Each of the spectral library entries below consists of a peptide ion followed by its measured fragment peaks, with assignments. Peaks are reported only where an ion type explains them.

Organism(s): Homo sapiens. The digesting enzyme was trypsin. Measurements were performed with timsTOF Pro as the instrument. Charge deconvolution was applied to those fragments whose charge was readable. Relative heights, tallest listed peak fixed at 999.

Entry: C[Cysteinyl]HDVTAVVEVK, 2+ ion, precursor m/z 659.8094
360.079   55 b2, 375.223   15 y3, 474.293   23 y4, 475.105   57 b3, 745.444   48 y7, 746.257   29 b6, 845.328   16 b7, 944.390   16 b8,
959.541   72 y9, 1096.605   96 y10, 1318.618   999 precursor
Confidence: 0.90

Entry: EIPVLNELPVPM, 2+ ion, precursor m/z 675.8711
247.108   233 y2, 310.213   94 internal IPV, 312.190   85 a3, 346.182   111 y3, 357.175   251 internal LNE, 421.244   117 b4-18, 424.253   521 internal PVLN, 443.231   183 y4,
553.299   957 internal PVLNE, 556.324   320 y5, 666.383   580 b6, 777.409   319 b7-18, 795.415   624 b7, 880.518   281 a8, 890.483   58 b8-18, 908.512   999 b8,
1005.544   164 b9, 1104.634   42 b10, 1108.605   39 y10
Confidence: 0.99

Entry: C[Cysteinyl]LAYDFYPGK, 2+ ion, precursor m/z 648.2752
301.184   427 y3, 308.108   178 a2, 336.103   102 b2, 350.132   69 internal AYD, 407.139   308 b3, 464.247   201 y4, 497.204   166 internal AYDF, 611.318   186 y5,
726.345   466 y6, 832.305   118 b6, 889.409   484 y7, 960.448   999 y8, 1073.534   41 y9
Confidence: 0.90